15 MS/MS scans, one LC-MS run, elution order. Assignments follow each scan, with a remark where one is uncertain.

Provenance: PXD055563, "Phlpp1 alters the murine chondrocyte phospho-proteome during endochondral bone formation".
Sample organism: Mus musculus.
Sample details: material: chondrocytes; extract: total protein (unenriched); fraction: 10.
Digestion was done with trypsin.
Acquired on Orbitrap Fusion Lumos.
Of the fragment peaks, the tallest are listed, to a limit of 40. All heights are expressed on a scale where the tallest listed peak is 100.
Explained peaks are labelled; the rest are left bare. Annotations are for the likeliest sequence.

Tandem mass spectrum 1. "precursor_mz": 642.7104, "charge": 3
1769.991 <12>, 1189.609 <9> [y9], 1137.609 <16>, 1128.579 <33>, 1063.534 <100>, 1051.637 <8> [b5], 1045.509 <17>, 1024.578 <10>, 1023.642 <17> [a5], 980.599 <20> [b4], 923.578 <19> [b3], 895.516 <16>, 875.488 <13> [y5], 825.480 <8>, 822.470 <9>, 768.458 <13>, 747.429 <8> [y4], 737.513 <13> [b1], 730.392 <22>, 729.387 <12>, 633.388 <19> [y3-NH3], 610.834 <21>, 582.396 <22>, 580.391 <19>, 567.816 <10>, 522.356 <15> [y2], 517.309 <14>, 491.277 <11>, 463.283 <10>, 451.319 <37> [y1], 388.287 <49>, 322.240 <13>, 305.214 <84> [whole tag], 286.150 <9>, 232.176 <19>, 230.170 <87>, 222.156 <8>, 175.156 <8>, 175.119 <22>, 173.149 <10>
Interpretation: [TMTpro]-K[TMTpro]GEGAQN[Ammonia-loss]QAK[TMTpro]
Est. probability: 35%
Also possible: [TMTpro]-K[TMTpro]GEGAQNQ[Ammonia-loss]AK[TMTpro] - 35%; something else - 30%
The peaks do not settle the modification site.

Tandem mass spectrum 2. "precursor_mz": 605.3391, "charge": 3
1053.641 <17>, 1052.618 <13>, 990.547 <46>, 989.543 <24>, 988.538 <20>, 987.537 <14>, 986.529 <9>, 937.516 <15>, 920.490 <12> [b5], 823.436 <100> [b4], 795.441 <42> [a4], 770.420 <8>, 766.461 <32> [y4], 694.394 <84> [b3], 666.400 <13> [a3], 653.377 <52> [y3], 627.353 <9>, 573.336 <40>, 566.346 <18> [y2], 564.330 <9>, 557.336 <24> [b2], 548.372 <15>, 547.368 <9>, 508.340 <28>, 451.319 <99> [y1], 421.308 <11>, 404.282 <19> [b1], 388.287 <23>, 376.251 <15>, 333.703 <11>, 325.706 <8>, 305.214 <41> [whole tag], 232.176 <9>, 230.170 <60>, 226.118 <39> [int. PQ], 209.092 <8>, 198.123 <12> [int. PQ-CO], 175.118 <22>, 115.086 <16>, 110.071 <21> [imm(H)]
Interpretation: [TMTpro]-VH[Oxidation]HEPQLSDK[TMTpro]
Est. probability: 75%
Also possible: something else - 25%

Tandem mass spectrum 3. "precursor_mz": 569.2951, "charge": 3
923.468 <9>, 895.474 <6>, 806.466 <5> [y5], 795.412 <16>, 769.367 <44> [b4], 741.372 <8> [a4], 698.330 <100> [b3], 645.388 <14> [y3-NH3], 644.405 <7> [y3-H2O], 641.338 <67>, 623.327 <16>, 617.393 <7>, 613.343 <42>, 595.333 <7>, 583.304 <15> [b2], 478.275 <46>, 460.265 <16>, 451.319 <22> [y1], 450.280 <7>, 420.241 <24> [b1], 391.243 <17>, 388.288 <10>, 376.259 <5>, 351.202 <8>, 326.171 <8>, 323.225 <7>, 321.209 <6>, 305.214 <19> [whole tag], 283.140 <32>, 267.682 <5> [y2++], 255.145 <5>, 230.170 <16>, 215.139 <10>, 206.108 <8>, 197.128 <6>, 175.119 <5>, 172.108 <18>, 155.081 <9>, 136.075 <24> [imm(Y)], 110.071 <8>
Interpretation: [TMTpro]-DYDAMGSQT[Dehydrated]K[TMTpro]
Est. probability: 90%
Also possible: n/a

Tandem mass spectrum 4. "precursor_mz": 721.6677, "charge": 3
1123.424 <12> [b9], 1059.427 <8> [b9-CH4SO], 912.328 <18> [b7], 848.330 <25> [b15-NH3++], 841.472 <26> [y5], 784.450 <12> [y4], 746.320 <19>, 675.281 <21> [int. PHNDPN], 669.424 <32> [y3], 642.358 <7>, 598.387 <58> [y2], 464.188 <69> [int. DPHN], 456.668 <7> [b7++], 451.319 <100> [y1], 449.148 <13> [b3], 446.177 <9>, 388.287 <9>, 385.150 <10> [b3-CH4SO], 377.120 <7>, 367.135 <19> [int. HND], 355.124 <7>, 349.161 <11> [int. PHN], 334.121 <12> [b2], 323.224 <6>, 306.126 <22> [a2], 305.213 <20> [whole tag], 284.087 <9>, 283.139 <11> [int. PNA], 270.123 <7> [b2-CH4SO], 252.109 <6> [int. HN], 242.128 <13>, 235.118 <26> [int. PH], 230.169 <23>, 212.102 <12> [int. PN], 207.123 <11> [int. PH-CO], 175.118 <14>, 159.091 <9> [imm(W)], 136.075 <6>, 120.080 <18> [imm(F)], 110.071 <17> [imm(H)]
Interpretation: M[Oxidation]WDPHNDPNAQGDAFK[TMTpro]
Est. probability: 80%
Also possible: MW[Oxidation]DPHNDPNAQGDAFK[TMTpro] - 15%
The peaks do not settle the modification site.

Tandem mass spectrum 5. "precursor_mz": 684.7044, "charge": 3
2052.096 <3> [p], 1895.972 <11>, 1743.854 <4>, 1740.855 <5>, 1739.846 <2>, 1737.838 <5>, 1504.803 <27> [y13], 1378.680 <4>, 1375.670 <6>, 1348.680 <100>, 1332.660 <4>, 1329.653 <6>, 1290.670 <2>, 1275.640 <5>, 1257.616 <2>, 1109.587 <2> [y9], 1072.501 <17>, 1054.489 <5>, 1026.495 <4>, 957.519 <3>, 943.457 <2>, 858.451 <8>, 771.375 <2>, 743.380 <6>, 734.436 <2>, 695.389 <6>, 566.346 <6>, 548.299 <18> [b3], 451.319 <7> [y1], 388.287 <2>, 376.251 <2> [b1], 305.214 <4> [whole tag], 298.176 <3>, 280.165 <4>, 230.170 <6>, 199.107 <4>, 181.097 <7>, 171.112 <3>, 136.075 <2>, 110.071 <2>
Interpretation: [TMTpro]-AGDPGLQGPAGAPGEK[TMTpro] plus a sodium ion in place of a proton (+21.982 Da), site not determined
Est. probability: 35%
Also possible: something else - 65%

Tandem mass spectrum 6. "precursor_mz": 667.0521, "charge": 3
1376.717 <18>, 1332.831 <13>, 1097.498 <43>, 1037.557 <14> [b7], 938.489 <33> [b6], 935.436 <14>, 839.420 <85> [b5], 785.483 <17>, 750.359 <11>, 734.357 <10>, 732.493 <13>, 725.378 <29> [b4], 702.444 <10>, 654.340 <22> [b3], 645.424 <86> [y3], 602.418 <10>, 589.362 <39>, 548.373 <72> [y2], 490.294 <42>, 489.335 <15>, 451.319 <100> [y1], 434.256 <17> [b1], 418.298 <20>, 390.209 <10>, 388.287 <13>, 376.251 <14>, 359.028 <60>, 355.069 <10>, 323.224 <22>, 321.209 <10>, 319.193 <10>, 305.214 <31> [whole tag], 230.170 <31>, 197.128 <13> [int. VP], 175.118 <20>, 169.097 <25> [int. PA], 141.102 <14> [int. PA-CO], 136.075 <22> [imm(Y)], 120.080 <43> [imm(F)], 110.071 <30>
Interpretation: [TMTpro]-EYGANVVPAFPPK[TMTpro] with an M+2 precursor
Est. probability: 99%
Also possible: n/a

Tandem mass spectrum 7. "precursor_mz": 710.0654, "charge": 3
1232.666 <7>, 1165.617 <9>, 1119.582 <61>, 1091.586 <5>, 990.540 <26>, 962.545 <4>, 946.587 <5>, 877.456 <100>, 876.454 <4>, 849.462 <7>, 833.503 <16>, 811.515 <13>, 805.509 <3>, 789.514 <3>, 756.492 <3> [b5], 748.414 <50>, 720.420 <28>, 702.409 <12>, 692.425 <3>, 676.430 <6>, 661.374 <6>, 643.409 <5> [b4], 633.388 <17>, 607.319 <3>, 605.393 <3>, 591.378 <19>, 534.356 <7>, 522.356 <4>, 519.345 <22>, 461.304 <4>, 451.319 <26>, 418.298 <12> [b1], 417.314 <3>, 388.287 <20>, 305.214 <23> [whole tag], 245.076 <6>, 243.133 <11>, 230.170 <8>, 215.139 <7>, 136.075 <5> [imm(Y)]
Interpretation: [TMTpro]-LPGALPPYAESPPC[Carbamidomethyl]VVR with an M+1 precursor
Est. probability: 30%
Also possible: something else - 70%

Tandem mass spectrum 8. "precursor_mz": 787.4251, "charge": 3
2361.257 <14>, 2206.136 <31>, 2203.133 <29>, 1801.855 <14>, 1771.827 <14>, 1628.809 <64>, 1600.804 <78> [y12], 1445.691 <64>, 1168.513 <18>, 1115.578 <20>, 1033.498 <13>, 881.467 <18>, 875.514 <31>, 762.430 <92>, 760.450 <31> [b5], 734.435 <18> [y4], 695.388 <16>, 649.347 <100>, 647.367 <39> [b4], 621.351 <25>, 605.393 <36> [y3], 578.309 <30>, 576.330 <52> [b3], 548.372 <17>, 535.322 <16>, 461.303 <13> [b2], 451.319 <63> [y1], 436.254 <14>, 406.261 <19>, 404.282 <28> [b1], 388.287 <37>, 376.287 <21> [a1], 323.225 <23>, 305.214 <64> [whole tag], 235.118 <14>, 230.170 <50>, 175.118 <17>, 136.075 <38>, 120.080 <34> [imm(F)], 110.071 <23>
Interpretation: [TMTpro]-VGDAIPSVEVFEGEPGK[TMTpro] and a sodium ion in place of a proton (+21.982 Da), position not fixed by the fragments
Est. probability: 90%
Also possible: n/a

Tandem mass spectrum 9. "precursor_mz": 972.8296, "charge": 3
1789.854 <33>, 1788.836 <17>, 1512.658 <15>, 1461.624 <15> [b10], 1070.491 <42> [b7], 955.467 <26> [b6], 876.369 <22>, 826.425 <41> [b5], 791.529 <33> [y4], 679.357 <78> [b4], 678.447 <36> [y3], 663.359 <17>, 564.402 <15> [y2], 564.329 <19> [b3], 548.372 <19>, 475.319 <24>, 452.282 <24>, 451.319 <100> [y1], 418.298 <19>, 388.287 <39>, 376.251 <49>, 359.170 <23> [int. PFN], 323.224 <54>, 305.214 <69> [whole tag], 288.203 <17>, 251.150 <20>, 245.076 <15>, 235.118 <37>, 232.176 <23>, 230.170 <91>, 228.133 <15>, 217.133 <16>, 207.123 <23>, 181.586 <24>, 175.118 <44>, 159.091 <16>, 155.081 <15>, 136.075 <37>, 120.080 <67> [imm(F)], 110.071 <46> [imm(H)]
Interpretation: [TMTpro]-GTTDFEDEFDAPFNPHLNLK[TMTpro] with an M+1 precursor
Est. probability: 99%
Also possible: n/a

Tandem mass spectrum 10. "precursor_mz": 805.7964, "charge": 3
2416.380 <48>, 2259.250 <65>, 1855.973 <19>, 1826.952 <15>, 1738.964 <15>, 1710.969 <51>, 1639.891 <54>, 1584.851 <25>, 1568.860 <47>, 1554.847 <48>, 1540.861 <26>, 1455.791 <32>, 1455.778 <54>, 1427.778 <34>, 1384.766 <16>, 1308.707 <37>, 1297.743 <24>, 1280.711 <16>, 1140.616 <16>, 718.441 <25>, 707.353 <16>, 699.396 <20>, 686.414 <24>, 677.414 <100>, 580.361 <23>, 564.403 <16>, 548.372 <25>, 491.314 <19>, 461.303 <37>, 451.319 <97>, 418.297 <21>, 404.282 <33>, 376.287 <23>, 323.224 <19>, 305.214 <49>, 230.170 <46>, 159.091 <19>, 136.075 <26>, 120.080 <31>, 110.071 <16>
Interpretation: no confident match

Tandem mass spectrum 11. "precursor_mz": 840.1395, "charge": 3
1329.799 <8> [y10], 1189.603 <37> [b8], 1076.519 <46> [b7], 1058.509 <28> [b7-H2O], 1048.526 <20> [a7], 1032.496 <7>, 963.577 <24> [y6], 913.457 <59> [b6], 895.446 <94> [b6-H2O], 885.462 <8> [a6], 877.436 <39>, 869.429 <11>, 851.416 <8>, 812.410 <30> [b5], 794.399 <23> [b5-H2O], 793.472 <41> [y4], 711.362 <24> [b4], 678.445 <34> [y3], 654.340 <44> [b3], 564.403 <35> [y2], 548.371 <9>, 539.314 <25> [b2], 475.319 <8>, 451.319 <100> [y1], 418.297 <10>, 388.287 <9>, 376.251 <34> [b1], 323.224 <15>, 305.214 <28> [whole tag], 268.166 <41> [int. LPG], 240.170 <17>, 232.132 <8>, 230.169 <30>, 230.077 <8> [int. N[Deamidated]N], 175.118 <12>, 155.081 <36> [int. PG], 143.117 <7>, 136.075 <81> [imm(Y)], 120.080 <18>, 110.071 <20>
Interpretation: [TMTpro]-AYDGTTYLPGIVGLN[Deamidated]NIK[TMTpro]
Est. probability: 98%
Also possible: n/a

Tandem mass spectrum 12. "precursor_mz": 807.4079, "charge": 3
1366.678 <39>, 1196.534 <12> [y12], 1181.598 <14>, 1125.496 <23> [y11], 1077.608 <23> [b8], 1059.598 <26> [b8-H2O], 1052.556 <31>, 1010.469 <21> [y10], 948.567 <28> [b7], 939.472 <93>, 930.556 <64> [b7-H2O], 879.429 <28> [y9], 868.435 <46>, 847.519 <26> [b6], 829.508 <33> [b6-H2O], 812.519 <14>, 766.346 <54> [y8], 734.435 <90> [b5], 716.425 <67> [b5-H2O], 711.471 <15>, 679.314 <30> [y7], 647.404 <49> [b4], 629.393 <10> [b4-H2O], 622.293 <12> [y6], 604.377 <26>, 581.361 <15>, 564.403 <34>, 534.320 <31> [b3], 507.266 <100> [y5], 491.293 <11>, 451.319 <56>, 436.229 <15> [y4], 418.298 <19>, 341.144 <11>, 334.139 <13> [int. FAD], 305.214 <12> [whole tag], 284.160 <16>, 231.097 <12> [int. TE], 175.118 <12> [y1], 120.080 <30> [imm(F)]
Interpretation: [TMTpro]-AGTLSITEFADMLSGN[Deamidated]AGGFR
Est. probability: 99%
Also possible: n/a

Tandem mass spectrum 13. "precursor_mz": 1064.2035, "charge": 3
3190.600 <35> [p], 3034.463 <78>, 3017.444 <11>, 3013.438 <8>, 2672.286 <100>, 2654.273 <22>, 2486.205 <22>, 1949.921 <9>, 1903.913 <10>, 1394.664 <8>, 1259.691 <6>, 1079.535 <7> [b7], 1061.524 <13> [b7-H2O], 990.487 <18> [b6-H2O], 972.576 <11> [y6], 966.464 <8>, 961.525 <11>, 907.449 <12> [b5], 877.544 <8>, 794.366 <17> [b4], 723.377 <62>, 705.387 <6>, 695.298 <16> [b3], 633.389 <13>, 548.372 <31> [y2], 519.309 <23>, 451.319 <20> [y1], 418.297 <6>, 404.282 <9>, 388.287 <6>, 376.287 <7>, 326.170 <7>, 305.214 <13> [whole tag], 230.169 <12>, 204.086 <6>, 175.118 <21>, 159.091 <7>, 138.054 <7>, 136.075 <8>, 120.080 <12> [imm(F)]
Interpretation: [TMTpro]-DC[Carbamidomethyl]DVLTAVSQFFNASC[Carbamidomethyl]VPVNNPK[TMTpro]
Est. probability: 90%
Also possible: n/a

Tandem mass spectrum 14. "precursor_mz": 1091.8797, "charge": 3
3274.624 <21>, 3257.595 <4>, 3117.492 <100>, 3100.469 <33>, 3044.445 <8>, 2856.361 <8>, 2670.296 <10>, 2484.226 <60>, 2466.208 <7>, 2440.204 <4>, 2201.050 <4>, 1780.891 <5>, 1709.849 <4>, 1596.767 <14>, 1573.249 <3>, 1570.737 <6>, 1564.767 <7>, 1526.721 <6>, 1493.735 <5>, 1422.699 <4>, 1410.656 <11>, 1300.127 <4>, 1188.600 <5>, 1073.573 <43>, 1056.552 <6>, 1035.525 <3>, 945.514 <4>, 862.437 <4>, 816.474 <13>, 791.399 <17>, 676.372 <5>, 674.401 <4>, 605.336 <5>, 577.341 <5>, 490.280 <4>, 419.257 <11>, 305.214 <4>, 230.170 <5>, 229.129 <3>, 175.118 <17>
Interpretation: unassigned

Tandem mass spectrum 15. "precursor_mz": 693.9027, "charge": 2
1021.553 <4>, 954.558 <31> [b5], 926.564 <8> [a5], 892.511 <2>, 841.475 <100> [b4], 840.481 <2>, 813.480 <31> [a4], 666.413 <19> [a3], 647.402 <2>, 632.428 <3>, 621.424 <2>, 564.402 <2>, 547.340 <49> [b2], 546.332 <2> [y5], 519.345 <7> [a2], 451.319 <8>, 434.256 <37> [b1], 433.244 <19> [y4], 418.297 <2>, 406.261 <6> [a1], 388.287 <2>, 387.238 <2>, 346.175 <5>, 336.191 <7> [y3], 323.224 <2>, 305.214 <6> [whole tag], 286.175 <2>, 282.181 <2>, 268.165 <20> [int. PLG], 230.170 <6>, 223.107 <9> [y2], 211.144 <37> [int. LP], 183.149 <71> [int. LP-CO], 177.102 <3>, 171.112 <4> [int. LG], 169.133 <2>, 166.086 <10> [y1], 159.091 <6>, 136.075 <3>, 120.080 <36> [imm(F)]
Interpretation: [TMTpro]-ELFFLPLGF
Est. probability: 99%
Also possible: n/a